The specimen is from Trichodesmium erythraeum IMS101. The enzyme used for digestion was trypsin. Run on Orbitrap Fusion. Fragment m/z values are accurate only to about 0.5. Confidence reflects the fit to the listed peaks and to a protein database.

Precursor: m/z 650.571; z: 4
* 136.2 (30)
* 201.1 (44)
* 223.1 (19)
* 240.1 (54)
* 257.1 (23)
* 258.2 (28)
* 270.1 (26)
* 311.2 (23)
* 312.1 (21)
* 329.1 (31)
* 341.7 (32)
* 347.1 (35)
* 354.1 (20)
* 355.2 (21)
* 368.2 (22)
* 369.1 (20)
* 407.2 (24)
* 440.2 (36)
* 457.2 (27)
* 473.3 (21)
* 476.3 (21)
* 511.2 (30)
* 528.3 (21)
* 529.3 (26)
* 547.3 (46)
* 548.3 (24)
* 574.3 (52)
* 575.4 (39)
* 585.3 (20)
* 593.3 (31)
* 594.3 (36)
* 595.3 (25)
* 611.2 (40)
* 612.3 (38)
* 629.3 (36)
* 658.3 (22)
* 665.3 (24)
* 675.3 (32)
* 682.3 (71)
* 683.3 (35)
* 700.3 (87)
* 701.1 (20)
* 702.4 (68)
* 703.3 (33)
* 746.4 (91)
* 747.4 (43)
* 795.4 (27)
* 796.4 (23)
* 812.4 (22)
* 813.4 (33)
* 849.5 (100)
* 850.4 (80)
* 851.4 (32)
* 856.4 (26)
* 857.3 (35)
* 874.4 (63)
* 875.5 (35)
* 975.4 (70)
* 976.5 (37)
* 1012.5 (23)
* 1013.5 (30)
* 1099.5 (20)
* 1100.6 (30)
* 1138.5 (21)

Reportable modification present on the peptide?
No modifications to list.

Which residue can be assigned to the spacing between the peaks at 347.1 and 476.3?
The step is 129.2; glutamate (E) has residue mass 129.0 and matches it.

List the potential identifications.
QQEAATALAEQQQNLTQAQAEAEK, confident, 99%

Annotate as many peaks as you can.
{"y3": 347.1, "y4": 476.3, "y5": 547.3, "y6": 675.3, "y7": 746.4, "y8": 874.4, "y9": 975.4, "b2": 257.1, "b4": 457.2, "b5": 528.3, "b6": 629.3, "b7": 700.3, "b8": 813.4, "b8^2": 407.2, "b10": 1013.5, "y2-H2O": 258.2, "y5-H2O": 529.3, "y6-NH3": 658.3, "b2-NH3": 240.1, "b3-H2O": 368.2, "b4-NH3": 440.2, "b5-NH3": 511.2, "b6-H2O": 611.2, "b7-H2O": 682.3, "b8-H2O": 795.4, "y8-H2O or a9": 856.4, "b7-H2O 13C": 683.3, "y7 13C": 747.4, "y8 13C": 875.5, "y9 13C": 976.5}

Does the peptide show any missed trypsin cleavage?
It has none.

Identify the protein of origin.
ATP synthase subunit b (atpF, Q112Z4), residues 68 to 91.

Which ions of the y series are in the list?
y3, y4, y5, y6, y7, y8 and y9.